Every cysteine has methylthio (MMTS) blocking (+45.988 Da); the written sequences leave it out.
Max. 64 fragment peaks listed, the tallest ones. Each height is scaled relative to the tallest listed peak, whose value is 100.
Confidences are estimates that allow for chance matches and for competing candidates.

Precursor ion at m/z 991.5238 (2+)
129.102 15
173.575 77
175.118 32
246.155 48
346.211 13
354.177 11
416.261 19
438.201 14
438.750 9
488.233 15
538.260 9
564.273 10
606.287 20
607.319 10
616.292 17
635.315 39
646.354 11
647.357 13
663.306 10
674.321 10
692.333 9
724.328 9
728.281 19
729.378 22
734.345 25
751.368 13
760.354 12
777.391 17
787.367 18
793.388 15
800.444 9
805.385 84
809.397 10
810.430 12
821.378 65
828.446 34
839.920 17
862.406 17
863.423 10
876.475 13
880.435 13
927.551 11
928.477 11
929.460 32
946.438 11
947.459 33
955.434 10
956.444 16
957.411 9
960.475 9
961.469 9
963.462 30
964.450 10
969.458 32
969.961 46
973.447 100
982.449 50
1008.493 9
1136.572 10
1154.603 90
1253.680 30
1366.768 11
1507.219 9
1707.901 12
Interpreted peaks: 346.21 y3 +AQK; 929.46 y8; 1154.60 y10 +PK; 1253.68 y11 +V; 1366.77 y12 +I; 876.48 y15(2+) +KEQ; 488.23 b4; 616.29 b5 +Q; 729.38 b6 +I; 828.45 b7 +V; 1707.90 b15; 129.10 y1-H2O; 810.43 b7-H2O
Match: TEKEQIVPKPEEEVAQK
Posterior probability: 0.99
Next best: nothing close
Monoisotopic mass: 1981.0368 Da
Mass error: -1.9 ppm
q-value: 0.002
Stretches of unproven order: T1-E2, K3-E4, P8-K9, P10-V14, Q16-K17

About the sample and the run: The sample was obtained from Mus musculus. Protease used: trypsin. The mass spectrometer used was Orbitrap Fusion ETD, with HCD as the fragmentation method.